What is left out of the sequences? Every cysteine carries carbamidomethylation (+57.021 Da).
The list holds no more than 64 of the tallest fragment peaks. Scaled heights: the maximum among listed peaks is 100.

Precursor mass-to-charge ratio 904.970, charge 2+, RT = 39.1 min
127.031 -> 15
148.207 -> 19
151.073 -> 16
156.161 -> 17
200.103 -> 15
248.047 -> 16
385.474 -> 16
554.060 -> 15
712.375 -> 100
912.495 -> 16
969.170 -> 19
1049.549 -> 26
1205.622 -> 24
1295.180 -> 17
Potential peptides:
1. AQFSVAGVHTVPGSPQAR - 90%
Modified residues: none; Elemental formula: C79H125N25O24; Calculated monoisotopic mass: 1807.9329 Da; Cleavages seen: 5 of 17; Source protein: Tensin-1 (TNS1, Q9HBL0); Measured neutral mass: 1807.925 Da
Peak identities:
* 200.103 = b2
* 712.375 = y7
* 912.495 = y9
* 1049.549 = y10
* 1205.622 = y12

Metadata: Sampled organism(s): Homo sapiens. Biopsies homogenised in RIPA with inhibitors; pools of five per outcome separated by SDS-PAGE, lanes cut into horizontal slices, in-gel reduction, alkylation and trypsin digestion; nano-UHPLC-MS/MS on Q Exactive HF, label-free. Recorded for this sample: run type: fraction series; material: kidney cortex biopsy, pooled; fraction: gel slice 07. The digesting enzyme was trypsin. Mass spectrometer used: Q Exactive HF.